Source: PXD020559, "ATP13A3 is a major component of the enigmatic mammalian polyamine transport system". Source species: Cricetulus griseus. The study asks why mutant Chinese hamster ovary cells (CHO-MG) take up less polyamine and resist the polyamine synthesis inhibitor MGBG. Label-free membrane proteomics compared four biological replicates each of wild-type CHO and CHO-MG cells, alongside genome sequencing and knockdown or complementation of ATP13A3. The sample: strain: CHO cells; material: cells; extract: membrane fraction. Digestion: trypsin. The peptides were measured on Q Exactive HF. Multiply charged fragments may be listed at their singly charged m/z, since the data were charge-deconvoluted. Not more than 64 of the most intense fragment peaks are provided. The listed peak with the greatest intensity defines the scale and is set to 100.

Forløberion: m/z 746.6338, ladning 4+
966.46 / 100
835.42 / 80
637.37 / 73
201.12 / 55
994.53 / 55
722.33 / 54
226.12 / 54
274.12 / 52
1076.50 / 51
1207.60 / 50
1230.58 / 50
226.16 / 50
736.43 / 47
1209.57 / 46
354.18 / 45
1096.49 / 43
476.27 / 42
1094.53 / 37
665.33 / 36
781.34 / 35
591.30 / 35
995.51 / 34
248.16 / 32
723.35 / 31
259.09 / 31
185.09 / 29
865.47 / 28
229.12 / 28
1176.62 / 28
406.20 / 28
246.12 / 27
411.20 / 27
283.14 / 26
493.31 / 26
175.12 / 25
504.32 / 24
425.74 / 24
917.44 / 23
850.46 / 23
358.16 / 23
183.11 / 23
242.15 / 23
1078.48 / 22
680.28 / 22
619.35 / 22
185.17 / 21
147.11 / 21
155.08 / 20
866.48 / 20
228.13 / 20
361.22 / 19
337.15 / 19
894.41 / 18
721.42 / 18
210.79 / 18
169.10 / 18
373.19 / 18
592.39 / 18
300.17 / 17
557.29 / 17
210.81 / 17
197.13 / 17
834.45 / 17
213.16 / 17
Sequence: GSPKPAVVEEVTTAGPQQIQMLMDEVTK (prob. 0.90)
Molecular formula: C128H215N33O44S2; Calculated mass: 2982.5042 Da; Intensity explained: 50%; Backbone bonds with an ion: 13 of 27; From protein: Methionine--tRNA ligase, cytoplasmic (Mars1, G3HW44); Protein positions: 832-859
Matched peaks:
147.11 y1
248.16 y2
476.27 y4
591.30 y5
722.33 y6
835.42 y7
966.46 y8
1094.53 y9
1207.60 y10
995.51 y18^2
637.37 b7
736.43 b8
865.47 b9
994.53 b10
1076.50 y9-H2O
723.35 y12-H2O^2
619.35 b7-H2O
1176.62 b12-H2O
226.12 int AGP
283.14 int GPQ
354.18 int PQQ
358.16 int VEE
373.19 int IQM
411.20 int GPQQ
493.31 int PKPAV